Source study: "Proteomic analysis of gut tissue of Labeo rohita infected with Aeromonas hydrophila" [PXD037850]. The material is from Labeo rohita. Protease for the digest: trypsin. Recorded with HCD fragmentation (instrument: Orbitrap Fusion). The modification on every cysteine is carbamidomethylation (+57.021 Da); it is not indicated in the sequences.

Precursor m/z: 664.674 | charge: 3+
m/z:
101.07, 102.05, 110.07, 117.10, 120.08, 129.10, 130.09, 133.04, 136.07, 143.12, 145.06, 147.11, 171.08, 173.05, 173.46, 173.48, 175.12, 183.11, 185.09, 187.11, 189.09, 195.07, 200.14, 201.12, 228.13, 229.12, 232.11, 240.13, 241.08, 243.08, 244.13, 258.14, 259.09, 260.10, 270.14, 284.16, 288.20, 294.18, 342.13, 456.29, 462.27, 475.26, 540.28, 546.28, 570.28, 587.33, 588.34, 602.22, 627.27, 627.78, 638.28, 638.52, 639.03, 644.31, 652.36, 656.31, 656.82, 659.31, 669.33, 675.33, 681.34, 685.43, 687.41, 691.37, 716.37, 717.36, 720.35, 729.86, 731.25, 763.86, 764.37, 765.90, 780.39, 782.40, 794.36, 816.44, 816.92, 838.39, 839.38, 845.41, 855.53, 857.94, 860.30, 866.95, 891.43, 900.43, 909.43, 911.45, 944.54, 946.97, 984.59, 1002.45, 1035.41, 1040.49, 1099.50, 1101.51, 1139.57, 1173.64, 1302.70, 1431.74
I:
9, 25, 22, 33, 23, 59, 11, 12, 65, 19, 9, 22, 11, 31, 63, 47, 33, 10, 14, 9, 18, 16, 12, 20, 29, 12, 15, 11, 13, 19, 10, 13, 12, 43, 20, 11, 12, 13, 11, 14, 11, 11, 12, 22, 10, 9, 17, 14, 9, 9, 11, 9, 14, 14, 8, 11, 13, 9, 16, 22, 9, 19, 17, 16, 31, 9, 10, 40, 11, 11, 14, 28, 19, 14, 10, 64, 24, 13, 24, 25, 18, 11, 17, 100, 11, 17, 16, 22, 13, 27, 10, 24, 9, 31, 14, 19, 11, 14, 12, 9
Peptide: VCTTVEETQKEVIQTAR, very high, 99%
Theoretical neutral mass: 1990.9994 Da
Explained intensity: 27%
Observed mass: 1991.000 Da
What each peak is: 175.12 is y1, 475.26 is y4, 588.34 is y5, 687.41 is y6, 944.54 is y8, 1173.64 is y10, 587.33 is y10²⁺, 1302.70 is y11, 1431.74 is y12, 716.37 is y12²⁺, 765.90 is y13²⁺, 816.44 is y14²⁺, 866.95 is y15²⁺, 946.97 is y16²⁺, 260.10 is b2, 857.94 is y15-H2O²⁺, 900.43 is b16-H2O²⁺, 232.11 is a2, 101.07 is Imm-Q, 102.05 is Imm-E, 133.04 is Imm-C(cam)